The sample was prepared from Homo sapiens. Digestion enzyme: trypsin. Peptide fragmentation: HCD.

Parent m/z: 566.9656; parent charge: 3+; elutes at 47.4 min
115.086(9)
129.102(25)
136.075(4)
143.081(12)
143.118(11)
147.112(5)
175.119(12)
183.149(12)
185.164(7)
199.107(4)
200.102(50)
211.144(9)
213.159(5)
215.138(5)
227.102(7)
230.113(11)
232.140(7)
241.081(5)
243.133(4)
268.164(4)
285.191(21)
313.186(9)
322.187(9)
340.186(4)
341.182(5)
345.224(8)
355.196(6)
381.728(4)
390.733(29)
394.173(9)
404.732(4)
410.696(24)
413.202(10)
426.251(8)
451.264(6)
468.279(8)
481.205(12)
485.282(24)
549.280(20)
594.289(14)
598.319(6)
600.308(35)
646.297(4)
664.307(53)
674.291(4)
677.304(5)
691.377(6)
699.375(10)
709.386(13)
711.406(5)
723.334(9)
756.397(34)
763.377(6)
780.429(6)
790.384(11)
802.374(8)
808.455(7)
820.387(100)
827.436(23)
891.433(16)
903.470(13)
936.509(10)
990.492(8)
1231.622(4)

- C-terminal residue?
  Arginine, i.e. R.

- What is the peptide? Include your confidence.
  PLKEPSGVAGVDGM(+15.99)LGR
How sure: 0.99
Next best: none

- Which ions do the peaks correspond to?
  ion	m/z
y1	175.119
a2	183.149
int. EP-CO	199.107
b2	211.144
int. EP	227.102
y2	232.140
int. PSGV	341.182
y3	345.224
b7²⁺	355.196
b8²⁺	404.732
b4	468.279
y5-CH4SO	485.282
y5	549.280
y6-CH4SO	600.308
y6-H2O	646.297
y6	664.307
b7-H2O	691.377
y7-CH4SO	699.375
b7	709.386
y8-CH4SO	756.397
y7	763.377
b8	808.455
y9-CH4SO	827.436
y9	891.433
b10	936.509
y10	990.492

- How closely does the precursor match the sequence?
  m/z calculated: 566.9663. Resulting error: -1.2 ppm.

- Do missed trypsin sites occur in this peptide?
  1 altogether: after K3.